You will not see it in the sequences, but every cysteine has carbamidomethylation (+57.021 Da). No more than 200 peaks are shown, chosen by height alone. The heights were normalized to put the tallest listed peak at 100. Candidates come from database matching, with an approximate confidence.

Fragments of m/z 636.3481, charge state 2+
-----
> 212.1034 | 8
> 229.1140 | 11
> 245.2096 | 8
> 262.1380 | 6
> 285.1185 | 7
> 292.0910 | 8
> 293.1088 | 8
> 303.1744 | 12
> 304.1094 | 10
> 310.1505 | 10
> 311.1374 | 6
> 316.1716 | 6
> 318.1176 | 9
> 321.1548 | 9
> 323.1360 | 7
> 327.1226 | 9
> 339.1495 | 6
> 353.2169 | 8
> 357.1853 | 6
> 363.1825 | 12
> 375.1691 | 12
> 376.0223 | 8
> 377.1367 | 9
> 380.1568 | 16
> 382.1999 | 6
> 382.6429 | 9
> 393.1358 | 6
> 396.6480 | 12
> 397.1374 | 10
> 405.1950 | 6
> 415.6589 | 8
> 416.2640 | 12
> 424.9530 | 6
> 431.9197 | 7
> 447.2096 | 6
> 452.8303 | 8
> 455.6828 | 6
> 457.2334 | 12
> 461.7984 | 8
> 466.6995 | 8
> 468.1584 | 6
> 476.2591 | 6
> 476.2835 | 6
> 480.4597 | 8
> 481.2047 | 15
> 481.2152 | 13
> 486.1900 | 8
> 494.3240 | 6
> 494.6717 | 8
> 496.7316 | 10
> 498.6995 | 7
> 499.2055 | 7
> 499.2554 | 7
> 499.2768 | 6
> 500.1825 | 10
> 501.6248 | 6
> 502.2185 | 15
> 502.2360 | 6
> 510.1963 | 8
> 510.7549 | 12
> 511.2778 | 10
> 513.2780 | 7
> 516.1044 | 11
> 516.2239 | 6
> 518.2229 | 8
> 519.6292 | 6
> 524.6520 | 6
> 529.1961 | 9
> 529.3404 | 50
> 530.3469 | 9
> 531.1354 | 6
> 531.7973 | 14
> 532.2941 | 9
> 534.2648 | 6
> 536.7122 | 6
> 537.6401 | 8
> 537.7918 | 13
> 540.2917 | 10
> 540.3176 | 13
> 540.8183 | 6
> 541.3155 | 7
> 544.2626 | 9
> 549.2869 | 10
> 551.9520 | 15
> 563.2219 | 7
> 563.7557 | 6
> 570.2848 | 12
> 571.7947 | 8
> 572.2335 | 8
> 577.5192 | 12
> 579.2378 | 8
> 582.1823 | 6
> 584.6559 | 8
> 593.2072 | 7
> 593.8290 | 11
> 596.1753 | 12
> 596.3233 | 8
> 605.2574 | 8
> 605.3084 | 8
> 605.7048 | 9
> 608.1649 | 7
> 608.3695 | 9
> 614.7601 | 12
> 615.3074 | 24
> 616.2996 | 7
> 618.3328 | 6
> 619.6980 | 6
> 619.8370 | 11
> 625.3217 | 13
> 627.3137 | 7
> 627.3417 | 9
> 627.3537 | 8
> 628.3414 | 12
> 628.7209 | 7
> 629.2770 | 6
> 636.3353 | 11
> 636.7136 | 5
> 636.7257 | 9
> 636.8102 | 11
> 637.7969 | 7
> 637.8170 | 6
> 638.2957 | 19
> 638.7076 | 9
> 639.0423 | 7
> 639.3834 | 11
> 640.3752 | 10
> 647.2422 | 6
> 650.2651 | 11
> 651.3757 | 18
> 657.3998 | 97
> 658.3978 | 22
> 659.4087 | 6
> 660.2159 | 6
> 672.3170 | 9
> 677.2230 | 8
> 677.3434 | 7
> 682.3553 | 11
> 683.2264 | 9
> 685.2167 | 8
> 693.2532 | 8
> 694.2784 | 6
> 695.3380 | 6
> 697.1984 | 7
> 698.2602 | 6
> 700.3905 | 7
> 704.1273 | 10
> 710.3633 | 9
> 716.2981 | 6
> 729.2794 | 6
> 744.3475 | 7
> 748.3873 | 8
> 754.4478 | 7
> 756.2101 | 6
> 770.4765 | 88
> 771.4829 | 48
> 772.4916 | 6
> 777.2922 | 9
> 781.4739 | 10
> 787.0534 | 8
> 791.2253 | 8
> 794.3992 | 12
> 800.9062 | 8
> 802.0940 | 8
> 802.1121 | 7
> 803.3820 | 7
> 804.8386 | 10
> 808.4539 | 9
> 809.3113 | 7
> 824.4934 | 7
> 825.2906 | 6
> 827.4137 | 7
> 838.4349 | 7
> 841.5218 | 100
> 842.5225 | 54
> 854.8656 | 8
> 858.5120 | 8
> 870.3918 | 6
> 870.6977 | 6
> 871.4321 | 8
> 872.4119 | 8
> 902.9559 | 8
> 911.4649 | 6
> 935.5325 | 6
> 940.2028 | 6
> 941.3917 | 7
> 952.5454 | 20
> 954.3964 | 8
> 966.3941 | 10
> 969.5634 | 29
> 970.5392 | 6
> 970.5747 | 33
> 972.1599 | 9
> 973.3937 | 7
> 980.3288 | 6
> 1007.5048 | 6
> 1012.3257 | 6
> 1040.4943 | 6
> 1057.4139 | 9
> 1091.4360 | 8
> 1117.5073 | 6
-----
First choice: SSQQALQLLQR
Confidence in the match: 0.99
Modified residues: none; Calculated mass: 1270.6993 Da; Mass error: -13.9 ppm; Measured neutral mass: 1270.682 Da; Termini: one end was not made by the enzyme; Order not fixed by the main ion series: S1-Q3, Q10-R11
Peak annotations:
285.1185: b3-18
303.1744: y2
416.2640: y3
502.2185: b5
529.3404: y4
530.3469: y4 M+1
615.3074: b6
627.3417: precursor-18^2+
640.3752: y5-17
657.3998: y5
658.3978: y5 M+1
770.4765: y6
771.4829: y6 M+1
772.4916: y6 M+2
824.4934: y7-17
838.4349: b8-18
841.5218: y7
842.5225: y7 M+1
952.5454: y8-17
969.5634: y8
970.5747: y8 M+1

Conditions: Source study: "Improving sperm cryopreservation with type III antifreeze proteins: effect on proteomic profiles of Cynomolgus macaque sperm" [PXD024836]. Sample details: organism: Macaca fascicularis; material: sperm. The peptides come from proteins digested with trypsin. Instrument used: timsTOF Pro.